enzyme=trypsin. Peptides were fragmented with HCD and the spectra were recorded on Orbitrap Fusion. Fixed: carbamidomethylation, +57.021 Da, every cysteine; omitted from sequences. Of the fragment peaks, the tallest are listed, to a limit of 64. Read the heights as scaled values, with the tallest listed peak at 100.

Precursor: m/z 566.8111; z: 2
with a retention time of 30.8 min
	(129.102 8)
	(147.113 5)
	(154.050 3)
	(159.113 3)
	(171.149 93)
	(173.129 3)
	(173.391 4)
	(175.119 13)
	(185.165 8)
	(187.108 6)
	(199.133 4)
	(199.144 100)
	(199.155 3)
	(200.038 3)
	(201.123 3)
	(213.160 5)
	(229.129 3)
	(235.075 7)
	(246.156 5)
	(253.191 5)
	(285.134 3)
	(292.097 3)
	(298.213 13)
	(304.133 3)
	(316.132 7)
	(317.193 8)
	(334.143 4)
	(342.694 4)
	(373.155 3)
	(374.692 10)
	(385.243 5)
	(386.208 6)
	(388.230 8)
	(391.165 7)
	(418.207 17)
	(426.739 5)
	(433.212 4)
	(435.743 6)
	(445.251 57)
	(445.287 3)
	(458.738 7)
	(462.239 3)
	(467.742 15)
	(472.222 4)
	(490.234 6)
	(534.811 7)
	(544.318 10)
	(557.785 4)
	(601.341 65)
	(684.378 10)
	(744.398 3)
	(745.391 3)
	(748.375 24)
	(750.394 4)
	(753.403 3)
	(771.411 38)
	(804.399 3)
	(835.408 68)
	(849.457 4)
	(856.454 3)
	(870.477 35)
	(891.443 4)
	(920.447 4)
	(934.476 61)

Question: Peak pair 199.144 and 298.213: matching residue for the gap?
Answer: Observed difference: 99.069. Matching residue: valine (V). Residue mass: 99.068.

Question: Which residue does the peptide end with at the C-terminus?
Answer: Arginine, i.e. R.

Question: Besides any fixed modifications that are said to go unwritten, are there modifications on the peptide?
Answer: Yes. On the peptide: oxidation on M5.

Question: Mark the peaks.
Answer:
y1: 175.119
y2: 246.156
y3: 317.193
y4: 388.230
y5: 445.251
y6: 544.318
y7: 601.341
y8: 748.375
y8²⁺: 374.692
y9: 835.408
y9²⁺: 418.207
y10: 934.476
y10²⁺: 467.742
b2: 199.144
b3: 298.213
b4: 385.243
b8: 745.391
y2-NH3: 229.129
y8-CH4SO: 684.378
y8-CH4SO²⁺: 342.694
y9-CH4SO: 771.411
y9-CH4SO²⁺: 386.208
y10-CH4SO: 870.477
y10-CH4SO²⁺: 435.743
y10-H2O²⁺: 458.738
a2: 171.149
parent-CH4SO²⁺: 534.811
internal VS-CO: 159.113
internal VS: 187.108
internal SM[Oxidation]: 235.075
internal SM[Oxidation]G: 292.097
internal M[Oxidation]GV: 304.133
internal VSM[Oxidation]-H2O: 316.132
internal VSM[Oxidation]: 334.143
internal VSM[Oxidation]G: 391.165
internal VVSM[Oxidation]: 433.212

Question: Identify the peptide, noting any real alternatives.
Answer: VVVSM[Oxidation]GVGAAAR, 99%